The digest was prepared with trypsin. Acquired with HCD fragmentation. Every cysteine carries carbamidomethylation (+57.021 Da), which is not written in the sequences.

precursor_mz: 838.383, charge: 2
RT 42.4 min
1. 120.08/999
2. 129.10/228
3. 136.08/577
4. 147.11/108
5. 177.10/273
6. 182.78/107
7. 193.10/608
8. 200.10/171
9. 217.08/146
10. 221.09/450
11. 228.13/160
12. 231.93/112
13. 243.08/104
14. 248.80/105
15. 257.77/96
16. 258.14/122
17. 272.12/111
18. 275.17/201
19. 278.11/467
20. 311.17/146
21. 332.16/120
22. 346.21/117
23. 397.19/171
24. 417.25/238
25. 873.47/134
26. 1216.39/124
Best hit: GYGFVQFDSEEAAQK (good, 90%)
PTMs: none
Elemental formula: C75H106N18O26
Calculated mass: 1674.7526 Da
Explained intensity: 76%
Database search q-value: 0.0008
Peak identities: immonium F = 120.08; y1-H2O+ = 129.10; immonium Y = 136.08; y1+ = 147.11; a2+ = 193.10; AQ internal = 200.10; SE internal = 217.08; b2+ = 221.09; VQ internal = 228.13; y2-NH3+ = 258.14; EAA internal = 272.12; y2+ = 275.17; b3+ = 278.11; y3+ = 346.21; y4+ = 417.25